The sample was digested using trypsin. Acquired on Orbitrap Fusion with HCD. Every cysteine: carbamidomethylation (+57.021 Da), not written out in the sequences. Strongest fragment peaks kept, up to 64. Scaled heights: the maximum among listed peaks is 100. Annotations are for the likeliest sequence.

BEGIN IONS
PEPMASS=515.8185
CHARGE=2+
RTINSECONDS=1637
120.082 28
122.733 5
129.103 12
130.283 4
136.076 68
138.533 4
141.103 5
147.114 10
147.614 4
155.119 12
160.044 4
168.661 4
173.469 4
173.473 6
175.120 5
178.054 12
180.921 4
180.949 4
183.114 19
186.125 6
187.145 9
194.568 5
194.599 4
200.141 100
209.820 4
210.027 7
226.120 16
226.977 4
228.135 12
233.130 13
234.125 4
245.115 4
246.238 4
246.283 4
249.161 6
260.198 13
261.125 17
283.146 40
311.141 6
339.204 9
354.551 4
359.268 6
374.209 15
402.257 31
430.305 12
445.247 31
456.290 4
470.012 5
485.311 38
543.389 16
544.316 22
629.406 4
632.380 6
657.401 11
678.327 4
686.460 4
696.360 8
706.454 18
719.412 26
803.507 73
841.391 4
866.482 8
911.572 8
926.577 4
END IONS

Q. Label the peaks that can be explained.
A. y1 +K = 147.114; y2 +L = 260.198; y3 +V = 359.268; y4 +A = 430.305; y5 +I = 543.389; y6 +Y = 706.454; y7 +P = 803.507; y7^2 = 402.257; b2 +NL = 228.135; y1-H2O = 129.103; a2 = 200.141; internal PY-CO = 233.130; internal PY = 261.125; internal LPY = 374.209; internal PYIA = 445.247; internal PYIAV = 544.316; internal PYIAVL = 657.401; immonium Y = 136.076

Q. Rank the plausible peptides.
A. NLPYIAVLK
Match confidence: 99%

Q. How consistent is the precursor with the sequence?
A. A theoretical m/z of 515.8184 puts the error at +0.2 ppm.